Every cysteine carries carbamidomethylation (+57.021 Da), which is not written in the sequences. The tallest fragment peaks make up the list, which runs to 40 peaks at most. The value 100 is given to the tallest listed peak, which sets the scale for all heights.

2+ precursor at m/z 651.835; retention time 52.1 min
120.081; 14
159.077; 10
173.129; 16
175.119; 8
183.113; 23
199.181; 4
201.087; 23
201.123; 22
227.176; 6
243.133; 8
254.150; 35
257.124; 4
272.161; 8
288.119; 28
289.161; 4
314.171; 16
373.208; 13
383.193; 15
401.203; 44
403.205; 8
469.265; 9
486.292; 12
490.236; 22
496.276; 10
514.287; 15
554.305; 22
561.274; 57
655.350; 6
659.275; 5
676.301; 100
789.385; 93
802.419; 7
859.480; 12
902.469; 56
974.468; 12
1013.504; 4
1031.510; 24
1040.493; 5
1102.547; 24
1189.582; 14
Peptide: LSAELLDASNNR - very high, 99%
Mods: none
Share of listed intensity explained: 89%
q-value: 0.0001
Neutral mass: 1301.655 Da
Residues the ladder does not order: none
Interpreted peaks:
120.081; 14 = unassigned
159.077; 10 = internal SA
173.129; 16 = a2
175.119; 8 = y1
183.113; 23 = b2-18
199.181; 4 = internal LL-28
201.087; 23 = internal AE
201.123; 22 = b2
227.176; 6 = internal LL
243.133; 8 = internal EL
254.150; 35 = b3-18
257.124; 4 = unassigned
272.161; 8 = b3
288.119; 28 = internal SAE
289.161; 4 = y2
314.171; 16 = internal AEL
373.208; 13 = a4
383.193; 15 = b4-18
401.203; 44 = b4
403.205; 8 = y3
469.265; 9 = unassigned
486.292; 12 = a5
490.236; 22 = y4
496.276; 10 = b5-18
514.287; 15 = b5
554.305; 22 = unassigned
561.274; 57 = y5
655.350; 6 = unassigned
659.275; 5 = y6-17
676.301; 100 = y6
789.385; 93 = y7
802.419; 7 = unassigned
859.480; 12 = unassigned
902.469; 56 = y8
974.468; 12 = unassigned
1013.504; 4 = y9-18
1031.510; 24 = y9
1040.493; 5 = unassigned
1102.547; 24 = y10
1189.582; 14 = y11

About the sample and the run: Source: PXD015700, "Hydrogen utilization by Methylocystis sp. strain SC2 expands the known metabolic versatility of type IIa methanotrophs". Source organism: Methylocystis hydrogenophila. Recorded for this sample: strain: SC2; material: cells. Digestion enzyme: trypsin. MS instrument: Q Exactive.